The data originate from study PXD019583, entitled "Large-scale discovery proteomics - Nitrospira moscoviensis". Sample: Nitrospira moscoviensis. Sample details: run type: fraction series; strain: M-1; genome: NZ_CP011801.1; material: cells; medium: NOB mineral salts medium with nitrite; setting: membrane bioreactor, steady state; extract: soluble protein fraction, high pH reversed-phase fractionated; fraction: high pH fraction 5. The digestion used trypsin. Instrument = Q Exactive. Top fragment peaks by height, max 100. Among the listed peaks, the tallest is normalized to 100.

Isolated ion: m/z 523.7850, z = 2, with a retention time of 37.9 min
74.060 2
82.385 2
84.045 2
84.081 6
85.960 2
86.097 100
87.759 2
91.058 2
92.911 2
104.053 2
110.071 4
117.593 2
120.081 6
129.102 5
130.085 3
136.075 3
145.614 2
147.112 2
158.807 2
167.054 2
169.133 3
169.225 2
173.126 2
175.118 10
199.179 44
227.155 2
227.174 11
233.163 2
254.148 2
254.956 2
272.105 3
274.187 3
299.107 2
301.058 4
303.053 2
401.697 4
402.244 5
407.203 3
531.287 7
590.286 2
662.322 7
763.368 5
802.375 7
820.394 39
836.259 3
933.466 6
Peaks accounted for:
175.118,y1
274.187,y2
402.244,y3
531.287,y4
662.322,y5
763.368,y6
820.394,y7
933.466,y8
227.174,b2
802.375,y7-H2O
401.697,y7-H2O^2
199.179,a2
74.060,imm T
84.045,imm E-H2O
86.097,imm L/I
104.053,imm M
Hits:
1) LLGTMEQVR (confidence 99%)
Modified residues: none
Calculated monoisotopic mass: 1045.5590 Da
Mass error: -3.4 ppm
Share of listed intensity explained: 76%
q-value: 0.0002
Protein's organism: Nitrospira moscoviensis
Neutral mass: 1045.555 Da
Stretches of unproven order: none